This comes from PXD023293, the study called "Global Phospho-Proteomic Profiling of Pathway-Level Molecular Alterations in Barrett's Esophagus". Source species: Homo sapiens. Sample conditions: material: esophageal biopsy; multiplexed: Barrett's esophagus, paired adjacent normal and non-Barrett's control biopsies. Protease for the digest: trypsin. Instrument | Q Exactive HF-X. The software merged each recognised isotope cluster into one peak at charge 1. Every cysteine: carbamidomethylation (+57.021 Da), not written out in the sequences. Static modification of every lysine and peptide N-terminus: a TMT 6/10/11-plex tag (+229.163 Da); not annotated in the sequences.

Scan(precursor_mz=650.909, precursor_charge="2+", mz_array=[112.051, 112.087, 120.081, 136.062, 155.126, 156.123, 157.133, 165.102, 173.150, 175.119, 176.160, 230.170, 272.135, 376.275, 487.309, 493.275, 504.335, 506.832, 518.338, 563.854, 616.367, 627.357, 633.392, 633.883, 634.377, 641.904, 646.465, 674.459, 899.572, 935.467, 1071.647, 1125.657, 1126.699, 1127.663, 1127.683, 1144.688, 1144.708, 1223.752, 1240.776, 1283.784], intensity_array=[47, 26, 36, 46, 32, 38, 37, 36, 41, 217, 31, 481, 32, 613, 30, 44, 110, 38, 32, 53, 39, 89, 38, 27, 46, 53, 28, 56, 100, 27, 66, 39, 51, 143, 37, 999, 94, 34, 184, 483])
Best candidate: SKPQLNR
Confidence: strong
Runners-up: none close
Modified residues: only the fixed ones | Theoretical neutral mass: 1299.8029 Da | Matched intensity: 26% | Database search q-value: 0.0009 | Protein: Large ribosomal subunit protein mL66 (MRPS18A, Q9NVS2) | Protein's organism: Homo sapiens | Measured neutral mass: 1299.803 Da | Residues whose order the peaks leave open: S1-K2, P3-Q4
What each peak is: 175.119 = y1 +R; 627.357 = y5; 674.459 = b2 +SK; 899.572 = b4 +PQ; 506.832 = b5^2 +L; 1126.699 = b6 +N; 563.854 = b6^2; 272.135 = y2-NH3; 646.465 = a2; 641.904 = prec-H2O^2; 112.087 = Imm-R-NH3; 230.170 = tag ion